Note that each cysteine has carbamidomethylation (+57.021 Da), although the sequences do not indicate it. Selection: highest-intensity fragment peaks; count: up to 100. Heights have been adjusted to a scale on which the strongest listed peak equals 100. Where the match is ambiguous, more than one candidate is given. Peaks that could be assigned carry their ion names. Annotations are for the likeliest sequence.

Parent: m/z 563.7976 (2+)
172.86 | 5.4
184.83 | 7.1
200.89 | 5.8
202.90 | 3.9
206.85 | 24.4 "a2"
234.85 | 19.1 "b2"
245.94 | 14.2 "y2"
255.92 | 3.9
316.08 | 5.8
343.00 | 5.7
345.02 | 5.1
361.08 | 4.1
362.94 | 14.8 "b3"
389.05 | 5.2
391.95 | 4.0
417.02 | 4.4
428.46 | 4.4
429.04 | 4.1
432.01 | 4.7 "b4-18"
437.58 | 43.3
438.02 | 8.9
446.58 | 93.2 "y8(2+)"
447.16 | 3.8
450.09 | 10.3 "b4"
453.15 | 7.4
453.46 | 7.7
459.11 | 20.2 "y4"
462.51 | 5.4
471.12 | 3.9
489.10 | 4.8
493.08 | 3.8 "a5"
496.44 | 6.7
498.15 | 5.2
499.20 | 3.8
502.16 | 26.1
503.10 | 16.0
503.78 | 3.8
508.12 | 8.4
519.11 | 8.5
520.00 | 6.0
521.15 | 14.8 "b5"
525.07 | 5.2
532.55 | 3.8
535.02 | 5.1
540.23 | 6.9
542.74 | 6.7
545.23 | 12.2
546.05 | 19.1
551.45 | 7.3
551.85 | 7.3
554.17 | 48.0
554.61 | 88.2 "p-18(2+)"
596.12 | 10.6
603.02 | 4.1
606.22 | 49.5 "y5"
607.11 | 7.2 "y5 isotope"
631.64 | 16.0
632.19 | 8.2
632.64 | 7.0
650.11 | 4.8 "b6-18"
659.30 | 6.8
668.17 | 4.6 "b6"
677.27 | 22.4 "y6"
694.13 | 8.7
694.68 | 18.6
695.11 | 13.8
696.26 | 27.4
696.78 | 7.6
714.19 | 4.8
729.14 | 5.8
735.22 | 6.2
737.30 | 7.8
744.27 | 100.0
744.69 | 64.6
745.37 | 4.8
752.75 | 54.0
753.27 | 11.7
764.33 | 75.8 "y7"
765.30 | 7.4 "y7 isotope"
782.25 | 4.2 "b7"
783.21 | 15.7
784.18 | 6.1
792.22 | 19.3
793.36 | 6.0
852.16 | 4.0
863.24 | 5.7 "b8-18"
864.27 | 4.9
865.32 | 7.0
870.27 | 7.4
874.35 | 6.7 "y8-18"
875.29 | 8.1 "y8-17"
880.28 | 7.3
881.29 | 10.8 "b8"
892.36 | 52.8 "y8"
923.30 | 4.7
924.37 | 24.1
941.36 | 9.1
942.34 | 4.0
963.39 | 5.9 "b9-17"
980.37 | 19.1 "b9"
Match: SFQSAFNVVK
How sure: 99%
Elemental formula: C52H79N13O15
Calculated mass: 1125.5819 Da
Bonds covered: 8 of 9
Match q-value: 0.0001
Observed mass: 1125.581 Da

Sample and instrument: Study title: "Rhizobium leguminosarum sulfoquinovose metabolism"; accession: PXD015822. The sample is from Rhizobium cf. leguminosarum. Recorded for this sample: material: whole cell lysate; treatment: sulfoquinovose. The peptides result from digestion with trypsin. MS2 spectra: CID, acquired on LTQ Orbitrap Elite. Fragment masses are of low resolution, good to about 0.5 m/z.